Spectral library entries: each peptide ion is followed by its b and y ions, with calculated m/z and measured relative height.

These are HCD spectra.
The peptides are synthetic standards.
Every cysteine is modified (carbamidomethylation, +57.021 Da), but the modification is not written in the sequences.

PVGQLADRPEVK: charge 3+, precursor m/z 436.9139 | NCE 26
147.113 = 17 "y1" | 197.128 = 17 "b2" | 246.181 = 27 "y2" | 254.150 = 2 "b3" | 314.692 = 3 "y5^2" | 382.208 = 5 "b4" |
407.725 = 2 "y7^2" | 419.233 = 2 "b8^2" | 464.267 = 7 "y8^2" | 472.277 = 3 "y4" | 495.293 = 3 "b5" | 528.296 = 4 "y9^2" |
532.280 = 28 "b10^2" | 556.807 = 100 "y10^2" | 581.814 = 5 "b11^2" | 606.341 = 54 "y11^2" | 628.378 = 8 "y5" | 743.405 = 7 "y6" |
814.442 = 19 "y7" | 927.526 = 14 "y8" | 1063.553 = 2 "b10" | 1112.606 = 1 "y10"

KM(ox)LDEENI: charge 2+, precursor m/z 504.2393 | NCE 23
132.102 = 55 "y1" | 246.145 = 47 "y2" | 276.138 = 8 "b2" | 317.149 = 3 "b5^2" | 375.187 = 3 "y3" | 381.671 = 22 "b6^2" |
389.222 = 20 "b3" | 438.692 = 31 "b7^2" | 504.249 = 50 "b4" | 619.257 = 2 "y5" | 633.291 = 37 "b5" | 732.341 = 2 "y6" |
762.334 = 74 "b6" | 876.377 = 100 "b7"

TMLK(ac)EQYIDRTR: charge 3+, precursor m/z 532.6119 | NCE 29
233.095 = 9 "b2" | 432.268 = 3 "y3" | 476.254 = 4 "y7^2" | 540.775 = 17 "y8^2" | 625.828 = 38 "y9^2" | 682.370 = 100 "y10^2" |
747.890 = 11 "y11^2"

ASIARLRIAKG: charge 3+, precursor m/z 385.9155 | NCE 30
159.076 = 7 "b2" | 204.134 = 6 "y2" | 272.160 = 4 "b3" | 275.171 = 1 "y3" | 384.746 = 5 "b7^2" | 441.288 = 3 "b8^2" |
442.793 = 10 "y8^2" | 476.806 = 8 "b9^2" | 499.335 = 37 "y9^2" | 540.854 = 8 "b10^2" | 542.851 = 100 "y10^2"

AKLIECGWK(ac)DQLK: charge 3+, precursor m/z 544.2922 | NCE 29
147.113 = 18 "y1" | 200.139 = 16 "b2" | 260.197 = 10 "y2" | 313.223 = 9 "b3" | 337.198 = 13 "y5^2" | 358.194 = 2 "b6^2" |
388.255 = 5 "y3" | 426.307 = 15 "b4" | 430.237 = 13 "y6^2" | 458.748 = 5 "y7^2" | 503.282 = 54 "y4" | 538.763 = 18 "y8^2" |
555.350 = 11 "b5" | 659.827 = 2 "y10^2" | 673.388 = 100 "y5" | 686.340 = 2 "b11^2" | 715.381 = 6 "b6" | 716.369 = 2 "y11^2" |
772.402 = 22 "b7" | 780.416 = 2 "y12^2" | 859.467 = 24 "y6" | 916.489 = 31 "y7" | 958.482 = 8 "b8" | 1076.519 = 6 "y8" |
1205.562 = 5 "y9"

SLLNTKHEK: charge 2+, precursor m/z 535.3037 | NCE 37
147.113 = 26 "y1" | 201.123 = 100 "b2" | 276.155 = 16 "y2" | 314.207 = 8 "b3" | 321.682 = 3 "y5^2" | 378.704 = 14 "y6^2" |
413.214 = 85 "y3" | 428.250 = 2 "b4" | 435.246 = 27 "y7^2" | 491.788 = 6 "y8^2" | 529.298 = 3 "b5" | 541.309 = 17 "y4" |
642.357 = 30 "y5" | 756.400 = 63 "y6" | 869.484 = 54 "y7" | 923.495 = 3 "b8"

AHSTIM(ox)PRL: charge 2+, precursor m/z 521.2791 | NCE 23
209.103 = 83 "b2" | 296.135 = 11 "b3" | 385.256 = 7 "y3" | 397.183 = 2 "b4" | 455.732 = 5 "b8^2" | 485.761 = 29 "y8^2" |
510.267 = 3 "b5" | 532.291 = 8 "y4" | 645.375 = 5 "y5" | 657.302 = 6 "b6" | 746.423 = 16 "y6" | 833.455 = 100 "y7"

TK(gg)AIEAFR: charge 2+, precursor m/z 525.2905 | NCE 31
175.119 = 5 "y1" | 322.187 = 3 "y2" | 344.193 = 10 "b2" | 393.224 = 9 "y3" | 415.230 = 7 "b3" | 474.767 = 9 "y7^2" |
522.267 = 17 "y4" | 528.314 = 2 "b4" | 635.351 = 27 "y5" | 706.388 = 100 "y6" | 948.526 = 3 "y7"

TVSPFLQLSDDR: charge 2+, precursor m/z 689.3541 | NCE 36
175.119 = 48 "y1" | 201.123 = 72 "b2" | 288.155 = 18 "b3" | 290.146 = 82 "y2" | 385.208 = 2 "b4" | 405.173 = 9 "y3" |
492.205 = 43 "y4" | 545.780 = 17 "y9^2" | 589.296 = 4 "y10^2" | 605.289 = 68 "y5" | 733.348 = 81 "y6" | 846.432 = 100 "y7" |
993.500 = 64 "y8" | 1090.553 = 89 "y9" | 1177.585 = 76 "y10"

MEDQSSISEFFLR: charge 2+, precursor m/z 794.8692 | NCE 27
175.119 = 16 "y1" | 261.090 = 46 "b2" | 288.203 = 10 "y2" | 376.117 = 19 "b3" | 435.271 = 14 "y3" | 504.176 = 14 "b4" |
582.340 = 24 "y4" | 591.208 = 11 "b5" | 711.382 = 11 "y5" | 791.324 = 9 "b7" | 798.414 = 100 "y6" | 911.499 = 68 "y7" |
998.531 = 69 "y8" | 1085.563 = 71 "y9" | 1213.621 = 18 "y10" | 1328.648 = 34 "y11"

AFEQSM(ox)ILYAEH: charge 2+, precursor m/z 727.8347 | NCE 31
156.077 = 100 "y1" | 219.113 = 47 "b2" | 285.119 = 20 "y2" | 348.155 = 18 "b3" | 356.156 = 45 "y3" | 476.214 = 8 "b4" |
519.220 = 57 "y4" | 563.246 = 4 "b5" | 632.304 = 41 "y5" | 745.388 = 22 "y6" | 892.423 = 14 "y7" | 979.455 = 33 "y8" |
1107.514 = 8 "y9" | 1236.557 = 12 "y10"

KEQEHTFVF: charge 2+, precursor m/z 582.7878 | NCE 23
166.086 = 5 "y1" | 265.155 = 12 "y2" | 377.180 = 3 "b6^2" | 412.223 = 2 "y3" | 450.714 = 24 "b7^2" | 500.248 = 100 "b8^2" |
515.246 = 2 "b4" | 650.330 = 2 "y5" | 652.305 = 4 "b5" | 753.353 = 5 "b6" | 900.421 = 12 "b7" | 907.431 = 1 "y7" |
999.489 = 6 "b8" | 1036.473 = 3 "y8"